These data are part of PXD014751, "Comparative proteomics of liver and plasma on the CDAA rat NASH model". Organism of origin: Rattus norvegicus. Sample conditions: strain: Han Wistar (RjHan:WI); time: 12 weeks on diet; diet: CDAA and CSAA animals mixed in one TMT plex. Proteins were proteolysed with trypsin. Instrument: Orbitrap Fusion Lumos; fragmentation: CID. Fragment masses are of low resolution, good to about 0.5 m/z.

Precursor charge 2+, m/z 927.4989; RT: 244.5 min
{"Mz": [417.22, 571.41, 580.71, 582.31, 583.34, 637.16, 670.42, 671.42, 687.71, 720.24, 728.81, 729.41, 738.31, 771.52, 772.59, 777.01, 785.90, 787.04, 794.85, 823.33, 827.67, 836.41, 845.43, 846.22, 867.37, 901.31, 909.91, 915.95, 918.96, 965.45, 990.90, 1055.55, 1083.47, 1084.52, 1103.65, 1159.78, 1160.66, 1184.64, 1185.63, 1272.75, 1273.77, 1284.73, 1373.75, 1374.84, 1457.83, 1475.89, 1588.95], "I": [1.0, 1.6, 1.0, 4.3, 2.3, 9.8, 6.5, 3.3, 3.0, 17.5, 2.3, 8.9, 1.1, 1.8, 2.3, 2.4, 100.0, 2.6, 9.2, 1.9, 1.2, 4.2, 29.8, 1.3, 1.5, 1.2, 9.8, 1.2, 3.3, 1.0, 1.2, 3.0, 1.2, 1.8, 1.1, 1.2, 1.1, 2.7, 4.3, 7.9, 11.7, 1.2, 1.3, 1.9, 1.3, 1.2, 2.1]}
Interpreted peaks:
582.31,y5
670.42,b4
671.42,b4 M+1
1184.64,y11
1272.75,b10
1373.75,b11
Peptide matches:
1) (+229.16)-DILVTSEDGITTITF	90%
Elemental formula: C80[13C]4H137N16[15N]O29
Error: -2.2 ppm
Explained intensity: 9%
Bond coverage: 3 of 14
Observed mass: 1852.983 Da
Peptide ends: one end was not made by the enzyme
Residues whose order the peaks leave open: D1-V4, T5-I10, T12-F15